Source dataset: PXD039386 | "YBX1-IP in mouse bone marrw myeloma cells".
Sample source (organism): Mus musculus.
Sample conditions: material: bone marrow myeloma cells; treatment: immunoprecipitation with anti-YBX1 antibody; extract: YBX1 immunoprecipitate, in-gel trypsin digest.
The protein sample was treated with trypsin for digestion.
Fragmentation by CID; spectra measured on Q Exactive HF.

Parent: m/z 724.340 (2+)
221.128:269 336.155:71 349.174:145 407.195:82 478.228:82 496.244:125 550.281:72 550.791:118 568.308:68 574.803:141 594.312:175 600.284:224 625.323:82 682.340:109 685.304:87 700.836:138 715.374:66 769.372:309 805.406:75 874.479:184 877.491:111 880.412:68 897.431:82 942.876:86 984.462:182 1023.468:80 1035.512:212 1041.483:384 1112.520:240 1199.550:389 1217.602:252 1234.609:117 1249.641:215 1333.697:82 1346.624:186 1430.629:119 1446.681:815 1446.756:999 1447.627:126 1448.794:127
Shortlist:
1. TFSAGSQSSVFSDK | 0.99
PTMs: none | Molecular formula: C62H94N16O24 | Calculated mass: 1446.6627 Da | Share of listed intensity explained: 40% | Bond coverage: 10 of 13 | Observed mass: 1446.665 Da | Order taken from the database: S9-V10, S12-K14
Interpreted peaks:
221.128 a2
336.155 b3
349.174 y3
407.195 b4
478.228 y4-H2O
496.244 y4
600.284 y12(2+)
682.340 y6
769.372 y7
880.412 y8-NH3
897.431 y8
984.462 y9
1023.468 y10-H2O
1041.483 y10
1112.520 y11
1199.550 y12
1346.624 y13